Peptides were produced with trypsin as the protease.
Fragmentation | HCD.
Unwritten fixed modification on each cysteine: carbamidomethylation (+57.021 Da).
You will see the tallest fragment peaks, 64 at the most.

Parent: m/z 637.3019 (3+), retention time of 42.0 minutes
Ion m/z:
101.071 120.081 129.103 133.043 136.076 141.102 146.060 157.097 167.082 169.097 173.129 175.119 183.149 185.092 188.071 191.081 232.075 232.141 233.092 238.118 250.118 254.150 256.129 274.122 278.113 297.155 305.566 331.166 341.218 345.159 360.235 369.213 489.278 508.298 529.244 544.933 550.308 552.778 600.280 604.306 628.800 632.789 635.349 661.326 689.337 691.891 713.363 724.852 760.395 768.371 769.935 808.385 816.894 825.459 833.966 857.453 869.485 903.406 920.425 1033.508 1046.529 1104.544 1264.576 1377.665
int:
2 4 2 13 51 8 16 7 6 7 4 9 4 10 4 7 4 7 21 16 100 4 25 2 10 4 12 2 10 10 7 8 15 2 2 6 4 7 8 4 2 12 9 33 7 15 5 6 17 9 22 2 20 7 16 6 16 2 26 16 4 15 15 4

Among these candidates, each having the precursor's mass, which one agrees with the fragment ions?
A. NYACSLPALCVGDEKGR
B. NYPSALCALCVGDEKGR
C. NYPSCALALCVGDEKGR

B

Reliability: 99%
Peaks accounted for:
250.118	a2
136.076	imm. Y
661.326	y6
920.425	y8
256.129	int(PSA)
816.894	y15++
760.395	y7
1033.508	y9
238.118	int(PSA-H2O)
1264.576	y11
1104.544	y10
489.278	y4
133.043	imm. C(cam)
632.789	y11++
278.113	b2
185.092	int(PS)
345.159	int(ALC)
768.371	y14++
175.119	y1
369.213	int(PSAL)
600.280	int(PSALCA)
689.337	y12++
157.097	int(VG)
360.235	y3
232.141	y2
552.778	y10++
724.852	y13++
544.933	y15+++
167.082	int(PS-H2O)
232.075	int(CA)
604.306	y5
1377.665	y12
129.103	int(VG-CO)
903.406	y8-NH3
808.385	y15-NH3++
529.244	int(PSALC)
331.166	y6++
274.122	int(LC)